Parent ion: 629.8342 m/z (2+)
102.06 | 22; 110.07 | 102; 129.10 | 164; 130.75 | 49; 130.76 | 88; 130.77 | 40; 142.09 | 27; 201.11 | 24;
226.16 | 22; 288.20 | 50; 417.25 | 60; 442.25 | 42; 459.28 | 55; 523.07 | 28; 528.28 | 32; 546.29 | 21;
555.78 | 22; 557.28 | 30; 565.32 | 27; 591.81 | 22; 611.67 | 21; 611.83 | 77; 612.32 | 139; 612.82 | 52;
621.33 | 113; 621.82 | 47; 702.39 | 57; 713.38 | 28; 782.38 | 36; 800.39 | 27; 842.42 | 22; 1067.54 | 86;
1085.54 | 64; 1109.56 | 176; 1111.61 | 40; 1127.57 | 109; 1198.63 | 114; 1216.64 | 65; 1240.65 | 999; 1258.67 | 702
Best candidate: ERRDREERL
Posterior probability: 0.99
PTMs: none | Formula: C49H87N21O18 | Theoretical neutral mass: 1257.6538 Da | Mass error: +0.0 ppm | Bond coverage: 7 of 8 | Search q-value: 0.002 | From protein: Casein kinase I isoform delta (CSNK1D, P48730) | Position in protein: 307-315 | Protein's organism: Homo sapiens | Observed mass: 1257.654 Da | Stretches of unproven order: none
Fragment annotation:
| m/z | ion |
|---|---|
| 1109.56 | b8-H2O |
| 1127.57 | b8 |
| 417.25 | y3 |
| 702.39 | y5 |
| 288.20 | y2 |
| 442.25 | b3 |
| 1111.61 | y8-H2O |
| 528.28 | y4-H2O |
| 557.28 | b4 |
| 713.38 | b5 |
| 565.32 | y8 2+ |
| 800.39 | y6-NH3 |
| 102.06 | a1 |
| 842.42 | b6 |
| 546.29 | y4 |

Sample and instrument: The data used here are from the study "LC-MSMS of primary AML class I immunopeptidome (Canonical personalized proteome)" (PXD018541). The sample derives from Homo sapiens. Sample details: material: leukemic blasts; clinical group: acute myeloid leukemia; extract: MHC class I peptides. Was there a digestion step? No, the peptides were measured without protease treatment. Instrument: Q Exactive HF.